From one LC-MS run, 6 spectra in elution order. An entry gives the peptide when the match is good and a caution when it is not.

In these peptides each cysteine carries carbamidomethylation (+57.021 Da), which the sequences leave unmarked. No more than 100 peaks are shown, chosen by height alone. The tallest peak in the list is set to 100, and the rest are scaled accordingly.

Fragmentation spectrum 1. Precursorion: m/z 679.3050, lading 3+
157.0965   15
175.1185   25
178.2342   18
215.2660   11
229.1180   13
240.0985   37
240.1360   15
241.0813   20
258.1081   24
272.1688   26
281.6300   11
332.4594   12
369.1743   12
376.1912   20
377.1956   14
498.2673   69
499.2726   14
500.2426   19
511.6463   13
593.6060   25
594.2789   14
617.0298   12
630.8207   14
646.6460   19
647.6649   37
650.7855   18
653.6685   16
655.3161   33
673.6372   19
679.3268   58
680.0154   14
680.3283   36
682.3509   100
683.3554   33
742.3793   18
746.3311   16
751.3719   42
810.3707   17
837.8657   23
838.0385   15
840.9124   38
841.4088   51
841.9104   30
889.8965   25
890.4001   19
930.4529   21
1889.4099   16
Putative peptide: EQPSKDTESGKS[Phospho]PSPPER
ID confidence: highly likely
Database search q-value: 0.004; From protein: Chromosome alignment-maintaining phosphoprotein 1 (Champ1, Q8K327); Protein positions: 97-114
Explained peaks: 175.1185 y1+ | 240.0985 b2-H2O+ | 241.0813 b2-NH3+ | 258.1081 b2+ | 376.1912 y7-H3PO4++ | 498.2673 y4+ | 499.2726 y4+ isotope | 593.6060 y16+++ | 594.2789 b11++ | 646.6460 precursor-H3PO4+++ | 682.3509 y6+ | 683.3554 y6+ isotope | 751.3719 y7-H3PO4+ | 840.9124 y16-H3PO4++ | 841.4088 y16-H3PO4++ isotope | 841.9104 y16-H3PO4++ 2nd isotope | 889.8965 y16++ | 890.4001 y16++ isotope

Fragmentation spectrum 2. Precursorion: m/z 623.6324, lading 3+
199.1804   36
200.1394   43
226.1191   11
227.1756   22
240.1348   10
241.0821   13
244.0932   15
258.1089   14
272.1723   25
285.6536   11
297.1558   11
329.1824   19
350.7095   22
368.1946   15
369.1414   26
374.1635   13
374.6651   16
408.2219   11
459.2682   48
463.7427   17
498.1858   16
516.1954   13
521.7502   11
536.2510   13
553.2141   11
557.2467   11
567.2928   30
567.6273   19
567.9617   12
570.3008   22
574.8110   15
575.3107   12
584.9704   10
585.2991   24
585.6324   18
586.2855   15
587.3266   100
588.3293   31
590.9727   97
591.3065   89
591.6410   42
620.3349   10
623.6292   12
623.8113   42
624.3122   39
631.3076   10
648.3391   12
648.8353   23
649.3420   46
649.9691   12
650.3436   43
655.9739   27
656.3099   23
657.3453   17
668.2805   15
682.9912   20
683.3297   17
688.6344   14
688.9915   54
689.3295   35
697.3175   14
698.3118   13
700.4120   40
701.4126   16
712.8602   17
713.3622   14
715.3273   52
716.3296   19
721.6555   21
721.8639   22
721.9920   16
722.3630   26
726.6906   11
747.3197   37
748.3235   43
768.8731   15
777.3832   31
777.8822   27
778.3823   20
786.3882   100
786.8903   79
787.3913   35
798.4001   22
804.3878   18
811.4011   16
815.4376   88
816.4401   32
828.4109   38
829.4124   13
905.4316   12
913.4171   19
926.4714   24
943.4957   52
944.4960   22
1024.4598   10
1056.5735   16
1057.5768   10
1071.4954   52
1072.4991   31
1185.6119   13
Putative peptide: AKEEQELQDIQSRS[Phospho]K
ID confidence: highly likely
Lower-ranked matches: AKEEQELQDIQS[Phospho]RSK (less likely)
These differ only in where the modification sits.
From protein: Neuronal membrane glycoprotein M6-b (Gpm6b, P35803); Protein positions: 307-321
Explained peaks under the best match: 200.1394 b2+ | 244.0932 internal-QD | 258.1089 internal-EQ | 329.1824 b3+ | 350.7095 y6-H3PO4++ | 408.2219 y7-H3PO4++ | 459.2682 y4-H3PO4+ | 516.1954 internal-EEQE | 536.2510 b9++ | 557.2467 y4+ | 586.2855 b5+ | 587.3266 y5-H3PO4+ | 588.3293 y5-H3PO4+ isotope | 590.9727 precursor-H3PO4+++ | 591.3065 precursor-H3PO4+++ isotope | 591.6410 precursor-H3PO4+++ 2nd isotope | 623.6292 precursor+++ | 657.3453 y11-H3PO4++ | 668.2805 y5-NH3+ | 697.3175 b6-H2O+ | 700.4120 y6-H3PO4+ | 701.4126 y6-H3PO4+ isotope | 715.3273 b6+ | 716.3296 b6+ isotope | 721.8639 y12-H3PO4++ | 722.3630 y12-H3PO4++ isotope | 786.3882 y13-H3PO4++ | 786.8903 y13-H3PO4++ isotope | 787.3913 y13-H3PO4++ 2nd isotope | 815.4376 y7-H3PO4+ | 816.4401 y7-H3PO4+ isotope | 828.4109 b7+ | 829.4124 b7+ isotope | 913.4171 y7+ | 943.4957 y8-H3PO4+ | 944.4960 y8-H3PO4+ isotope | 1056.5735 y9-H3PO4+ | 1057.5768 y9-H3PO4+ isotope | 1071.4954 b9+ | 1072.4991 b9+ isotope

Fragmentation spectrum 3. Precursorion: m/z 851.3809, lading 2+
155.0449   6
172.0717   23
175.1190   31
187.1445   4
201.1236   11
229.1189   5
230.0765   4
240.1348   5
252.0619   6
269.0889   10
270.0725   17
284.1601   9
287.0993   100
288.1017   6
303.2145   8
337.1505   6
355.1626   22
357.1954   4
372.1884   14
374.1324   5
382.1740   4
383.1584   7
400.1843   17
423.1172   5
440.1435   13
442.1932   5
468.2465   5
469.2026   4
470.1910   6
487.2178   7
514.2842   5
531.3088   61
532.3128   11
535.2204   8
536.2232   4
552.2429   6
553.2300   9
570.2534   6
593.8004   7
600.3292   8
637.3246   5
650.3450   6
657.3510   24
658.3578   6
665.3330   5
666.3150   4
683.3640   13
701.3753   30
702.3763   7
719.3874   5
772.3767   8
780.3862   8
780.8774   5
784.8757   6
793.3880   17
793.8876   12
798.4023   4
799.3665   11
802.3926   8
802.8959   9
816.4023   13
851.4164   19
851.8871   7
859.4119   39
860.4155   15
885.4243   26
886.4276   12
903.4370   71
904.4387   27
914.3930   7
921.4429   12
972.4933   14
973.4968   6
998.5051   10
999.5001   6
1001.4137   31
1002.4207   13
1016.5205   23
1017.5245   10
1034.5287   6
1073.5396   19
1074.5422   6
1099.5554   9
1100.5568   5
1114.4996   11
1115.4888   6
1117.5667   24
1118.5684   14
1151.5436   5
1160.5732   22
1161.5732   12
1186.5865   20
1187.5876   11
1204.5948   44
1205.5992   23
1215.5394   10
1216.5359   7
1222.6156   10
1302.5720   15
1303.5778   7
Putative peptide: GNDLSTISDTS[Phospho]PMKR
ID confidence: almost certain
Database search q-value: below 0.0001; From protein: Voltage-dependent P/Q-type calcium channel subunit alpha-1A (Cacna1a, P97445); Protein positions: 2061-2075
Explained peaks: 155.0449 b2-NH3+ | 172.0717 b2+ | 175.1190 y1+ | 201.1236 internal-LS | 229.1189 internal-DL | 230.0765 internal-ND | 269.0889 b3-H2O+ | 270.0725 b3-NH3+ | 287.0993 b3+ | 288.1017 b3+ isotope | 303.2145 y2+ | 357.1954 internal-PMK | 372.1884 a4+ | 382.1740 b4-H2O+ | 383.1584 b4-NH3+ | 400.1843 b4+ | 469.2026 b5-H2O+ | 470.1910 b5-NH3+ | 487.2178 b5+ | 514.2842 y4-NH3+ | 531.3088 y4+ | 532.3128 y4+ isotope | 570.2534 b6-H2O+ | 600.3292 y5-H3PO4+ | 701.3753 y6-H3PO4+ | 702.3763 y6-H3PO4+ isotope | 802.3926 precursor-H3PO4++ | 802.8959 precursor-H3PO4++ isotope | 816.4023 y7-H3PO4+ | 903.4370 y8-H3PO4+ | 904.4387 y8-H3PO4+ isotope | 914.3930 y7+ | 1001.4137 y8+ | 1002.4207 y8+ isotope | 1016.5205 y9-H3PO4+ | 1017.5245 y9-H3PO4+ isotope | 1114.4996 y9+ | 1117.5667 y10-H3PO4+ | 1118.5684 y10-H3PO4+ isotope | 1204.5948 y11-H3PO4+ | 1205.5992 y11-H3PO4+ isotope | 1215.5394 y10+ | 1216.5359 y10+ isotope | 1302.5720 y11+ | 1303.5778 y11+ isotope

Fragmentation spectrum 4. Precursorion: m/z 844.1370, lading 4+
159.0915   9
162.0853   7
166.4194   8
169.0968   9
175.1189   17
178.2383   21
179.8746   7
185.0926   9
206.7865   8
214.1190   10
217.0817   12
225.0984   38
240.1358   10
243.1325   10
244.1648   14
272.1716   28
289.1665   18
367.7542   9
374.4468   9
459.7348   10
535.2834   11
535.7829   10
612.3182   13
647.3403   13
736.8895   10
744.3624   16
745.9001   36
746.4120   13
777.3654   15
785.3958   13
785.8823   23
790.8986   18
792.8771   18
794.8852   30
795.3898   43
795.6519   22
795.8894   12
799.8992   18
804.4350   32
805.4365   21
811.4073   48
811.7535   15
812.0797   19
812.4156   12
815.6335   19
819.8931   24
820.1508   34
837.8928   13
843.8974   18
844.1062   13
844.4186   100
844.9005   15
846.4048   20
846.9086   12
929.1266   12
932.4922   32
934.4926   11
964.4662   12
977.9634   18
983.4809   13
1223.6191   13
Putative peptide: HSGIQDSQKEQDLRS[Phospho]PPS[Phospho]PGHQSVQAFPR
ID confidence: about even
Lower-ranked matches: HSGIQDS[Phospho]QKEQDLRSPPS[Phospho]PGHQSVQAFPR (less likely)
These differ only in where the modification sits.
Explained peaks under the best match: 175.1189 y1+ | 225.0984 b2+ | 272.1716 y2+ | 535.2834 y9++ | 535.7829 y9++ isotope | 612.3182 y11++ | 792.8771 y14++ | 804.4350 y7+ | 805.4365 y7+ isotope | 846.4048 b15-H3PO4++ | 846.9086 b15-H3PO4++ isotope | 932.4922 y8+ | 1223.6191 y11+

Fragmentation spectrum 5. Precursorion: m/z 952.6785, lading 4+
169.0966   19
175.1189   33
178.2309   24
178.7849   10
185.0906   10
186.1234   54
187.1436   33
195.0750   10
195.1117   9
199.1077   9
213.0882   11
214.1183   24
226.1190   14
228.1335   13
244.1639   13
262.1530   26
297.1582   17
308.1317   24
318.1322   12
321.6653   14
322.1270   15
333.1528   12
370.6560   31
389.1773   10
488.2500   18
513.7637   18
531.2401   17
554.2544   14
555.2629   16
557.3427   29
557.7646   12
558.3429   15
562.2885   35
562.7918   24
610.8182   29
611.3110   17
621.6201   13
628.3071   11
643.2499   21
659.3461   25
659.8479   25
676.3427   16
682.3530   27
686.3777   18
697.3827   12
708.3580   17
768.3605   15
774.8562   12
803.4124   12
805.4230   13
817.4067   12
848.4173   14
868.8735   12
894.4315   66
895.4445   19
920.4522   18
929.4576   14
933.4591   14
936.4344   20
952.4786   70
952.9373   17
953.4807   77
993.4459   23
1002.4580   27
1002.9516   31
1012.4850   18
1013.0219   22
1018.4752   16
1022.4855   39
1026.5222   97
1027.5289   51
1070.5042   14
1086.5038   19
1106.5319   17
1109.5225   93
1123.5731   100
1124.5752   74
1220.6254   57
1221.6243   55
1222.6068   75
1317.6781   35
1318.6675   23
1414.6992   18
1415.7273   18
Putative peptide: TLGSQSFNTSDSTMLT[Phospho]PPSS[Phospho]PPPPPPPNEEPATLR
ID confidence: less likely
Lower-ranked matches: TLGSQSFNTSDSTMLTPPS[Phospho]S[Phospho]PPPPPPPNEEPATLR (less likely); TLGSQSFNTSDSTMLT[Phospho]PPS[Phospho]SPPPPPPPNEEPATLR (less likely)
These differ only in where the modification sits.
Explained peaks under the best match: 175.1189 y1+ | 186.1234 y3-H2O++ | 187.1436 a2+ | 244.1639 a3+ | 513.7637 y9++ | 557.3427 y5+ | 558.3429 y5+ isotope | 562.2885 y10++ | 562.7918 y10++ isotope | 610.8182 y11++ | 643.2499 internal-PPSS[Phospho]PP | 659.3461 y12++ | 659.8479 y12++ isotope | 686.3777 y6+ | 929.4576 y8+ | 936.4344 b9+ | 1026.5222 y9+ | 1027.5289 y9+ isotope | 1070.5042 y20-H3PO4++ | 1106.5319 y10-NH3+ | 1123.5731 y10+ | 1124.5752 y10+ isotope | 1220.6254 y11+ | 1221.6243 y11+ isotope | 1317.6781 y12+

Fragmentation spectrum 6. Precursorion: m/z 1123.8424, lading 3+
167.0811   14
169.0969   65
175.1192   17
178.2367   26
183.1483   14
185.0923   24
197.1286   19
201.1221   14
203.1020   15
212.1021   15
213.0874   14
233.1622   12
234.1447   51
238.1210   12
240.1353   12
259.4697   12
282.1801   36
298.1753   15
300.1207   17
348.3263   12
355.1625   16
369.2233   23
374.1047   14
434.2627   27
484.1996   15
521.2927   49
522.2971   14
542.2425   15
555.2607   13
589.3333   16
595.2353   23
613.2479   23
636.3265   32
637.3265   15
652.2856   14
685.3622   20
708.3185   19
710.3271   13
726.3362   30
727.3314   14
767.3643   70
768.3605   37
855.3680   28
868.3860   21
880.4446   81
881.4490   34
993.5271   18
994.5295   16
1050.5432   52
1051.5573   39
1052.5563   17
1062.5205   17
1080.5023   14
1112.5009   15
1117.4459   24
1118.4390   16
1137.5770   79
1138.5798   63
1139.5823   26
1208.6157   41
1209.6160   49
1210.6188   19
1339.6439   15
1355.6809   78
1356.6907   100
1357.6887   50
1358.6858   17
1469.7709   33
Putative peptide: TTTS[Phospho]EELEDM[Oxidation]LESGNPAIFASGIIMDSSISK
ID confidence: less likely
Lower-ranked matches: TTT[Phospho]SEELEDM[Oxidation]LESGNPAIFASGIIMDSSISK (less likely); TTTSEELEDM[Oxidation]LES[Phospho]GNPAIFASGIIMDSSISK (less likely); T[Phospho]TTSEELEDM[Oxidation]LESGNPAIFASGIIMDSSISK (less likely)
These differ only in where the modification sits.
Explained peaks under the best match: 169.0969 internal-PA | 185.0923 b2-H2O+ | 201.1221 internal-SI | 203.1020 b2+ | 212.1021 internal-NP | 234.1447 y2+ | 282.1801 internal-PAI | 434.2627 y4+ | 521.2927 y5+ | 522.2971 y5+ isotope | 636.3265 y6+ | 637.3265 y6+ isotope | 767.3643 y7+ | 768.3605 y7+ isotope | 880.4446 y8+ | 881.4490 y8+ isotope | 993.5271 y9+ | 994.5295 y9+ isotope | 1050.5432 y10+ | 1137.5770 y11+ | 1138.5798 y11+ isotope | 1139.5823 y11+ 2nd isotope | 1208.6157 y12+ | 1209.6160 y12+ isotope | 1210.6188 y12+ 2nd isotope | 1355.6809 y13+ | 1356.6907 y13+ isotope | 1357.6887 y13+ 2nd isotope | 1358.6858 y13+ 3rd isotope

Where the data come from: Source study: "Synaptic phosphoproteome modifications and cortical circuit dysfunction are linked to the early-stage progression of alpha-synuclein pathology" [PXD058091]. Sampled organism(s): Mus musculus. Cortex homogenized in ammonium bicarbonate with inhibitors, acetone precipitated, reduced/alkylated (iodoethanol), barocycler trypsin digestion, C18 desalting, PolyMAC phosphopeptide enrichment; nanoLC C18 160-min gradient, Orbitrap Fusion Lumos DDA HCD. Sample conditions: strain: C57; material: sensorimotor cortex homogenate; treatment: monomeric alpha-synuclein (control); time: 3 months post-injection; extract: phosphopeptide enrichment (PolyMAC). Digestion enzyme: trypsin. Which instrument and fragmentation? Orbitrap Fusion Lumos and HCD.